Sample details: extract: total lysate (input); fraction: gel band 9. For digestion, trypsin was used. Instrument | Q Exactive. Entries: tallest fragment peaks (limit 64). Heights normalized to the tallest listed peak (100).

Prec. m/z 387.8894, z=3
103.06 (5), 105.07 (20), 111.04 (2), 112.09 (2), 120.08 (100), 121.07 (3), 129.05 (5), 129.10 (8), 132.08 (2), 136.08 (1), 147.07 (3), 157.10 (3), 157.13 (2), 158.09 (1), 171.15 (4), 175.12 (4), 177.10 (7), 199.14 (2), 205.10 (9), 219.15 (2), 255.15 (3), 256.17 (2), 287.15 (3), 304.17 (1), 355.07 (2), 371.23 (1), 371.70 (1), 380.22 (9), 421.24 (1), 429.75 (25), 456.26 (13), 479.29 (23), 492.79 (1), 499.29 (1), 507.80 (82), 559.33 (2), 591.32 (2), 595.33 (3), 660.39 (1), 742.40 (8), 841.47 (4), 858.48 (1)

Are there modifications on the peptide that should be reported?
None to report.

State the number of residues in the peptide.
Its length is 10 residues.

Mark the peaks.
  175.12 y_1
  456.26 y_4
  380.22 y_6++
  429.75 y_7++
  479.29 y_8++
  507.80 y_9++
  205.10 b_2
  304.17 b_3
  158.09 y_1-NH3
  255.15 y_2-NH3
  595.33 y_5-NH3
  742.40 y_6-NH3
  371.70 y_6-NH3++
  841.47 y_7-NH3
  421.24 y_7-NH3++
  499.29 y_9-NH3++
  177.10 a_2
  129.10 int. GV-CO
  157.10 int. GV
  171.15 int. VV-CO
  199.14 int. VV
  256.17 int. GVV
  112.09 imm. R-NH3
  120.08 imm. F

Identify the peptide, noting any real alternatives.
FGVVFRPSPR - 0.99

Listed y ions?
y1, y4, y6, y7, y8 and y9.